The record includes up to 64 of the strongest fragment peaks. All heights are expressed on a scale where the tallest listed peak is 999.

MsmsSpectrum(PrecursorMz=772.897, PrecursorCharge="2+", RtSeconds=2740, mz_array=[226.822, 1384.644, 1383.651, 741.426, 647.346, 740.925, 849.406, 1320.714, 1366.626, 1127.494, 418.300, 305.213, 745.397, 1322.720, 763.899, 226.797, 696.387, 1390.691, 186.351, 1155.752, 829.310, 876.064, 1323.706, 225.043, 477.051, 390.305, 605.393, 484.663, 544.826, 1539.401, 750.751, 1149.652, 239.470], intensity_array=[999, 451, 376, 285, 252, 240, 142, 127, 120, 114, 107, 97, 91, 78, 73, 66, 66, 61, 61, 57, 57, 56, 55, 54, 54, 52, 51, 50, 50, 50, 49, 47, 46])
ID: [+304.2071]-IYDSDTGNVTR
Reliability: 90%
PTMs: a TMTpro tag on the N-terminus
Chemical formula: C59[13C]7H106N16[15N]2O24
Matched intensity: 20%
Backbone bonds with an ion: 3 of 10
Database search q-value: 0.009
Source protein: Uncharacterized protein (Bd1813, Q6MM34)
Organism: Bdellovibrio bacteriovorus
Measured neutral mass: 1543.779 Da
Order not shown by the fragments: Y2-D3, S4-D5, T6-R11
Peaks accounted for:
whole tag	305.213
a1	390.305
b1	418.300
y6	647.346
b3	696.387
p-H2O 2+	763.899
y8	849.406
y10	1127.494

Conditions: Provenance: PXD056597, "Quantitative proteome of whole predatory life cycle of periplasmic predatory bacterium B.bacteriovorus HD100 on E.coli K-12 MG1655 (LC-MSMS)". The sample under study is from Bdellovibrio bacteriovorus HD100. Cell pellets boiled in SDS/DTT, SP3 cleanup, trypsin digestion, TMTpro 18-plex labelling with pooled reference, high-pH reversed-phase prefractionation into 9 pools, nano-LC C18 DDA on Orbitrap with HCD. Recorded for this sample: strain: HD100 and K-12 MG1655; material: cell pellet; genotype: wild type; medium: Ca/HEPES buffer. Protease for the digest: trypsin. Spectra were acquired on Orbitrap Fusion Lumos.